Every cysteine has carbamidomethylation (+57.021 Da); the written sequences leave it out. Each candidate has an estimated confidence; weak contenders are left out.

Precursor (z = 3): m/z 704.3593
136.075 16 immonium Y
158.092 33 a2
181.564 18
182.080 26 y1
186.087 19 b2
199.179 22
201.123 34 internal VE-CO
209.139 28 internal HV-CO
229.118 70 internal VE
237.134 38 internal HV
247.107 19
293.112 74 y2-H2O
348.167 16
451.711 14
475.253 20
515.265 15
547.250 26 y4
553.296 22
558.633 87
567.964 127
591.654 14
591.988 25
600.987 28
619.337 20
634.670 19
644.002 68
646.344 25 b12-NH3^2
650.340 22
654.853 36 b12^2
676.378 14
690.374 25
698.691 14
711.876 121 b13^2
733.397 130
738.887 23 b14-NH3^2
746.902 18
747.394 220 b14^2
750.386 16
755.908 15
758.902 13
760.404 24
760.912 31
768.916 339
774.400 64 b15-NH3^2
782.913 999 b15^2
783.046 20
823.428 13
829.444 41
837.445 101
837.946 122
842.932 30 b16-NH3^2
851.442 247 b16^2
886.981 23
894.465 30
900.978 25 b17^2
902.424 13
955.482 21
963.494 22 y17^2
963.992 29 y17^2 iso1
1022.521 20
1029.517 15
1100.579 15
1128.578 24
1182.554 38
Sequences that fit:
  NAPEERARGITINAAHVEY: 90%
Bonds covered: 8 of 18
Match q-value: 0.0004
Source protein: Elongation factor Tu, mitochondrial (TUFM, P49411)
Residues: 100-118
Taxon: Homo sapiens
Residues whose order the peaks leave open: N1-A2, P3-I12

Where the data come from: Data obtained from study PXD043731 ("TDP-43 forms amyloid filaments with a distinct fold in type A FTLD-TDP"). Sample from Homo sapiens. Digestion was done with chymotrypsin. Spectra were acquired by HCD fragmentation; the instrument was Orbitrap Eclipse.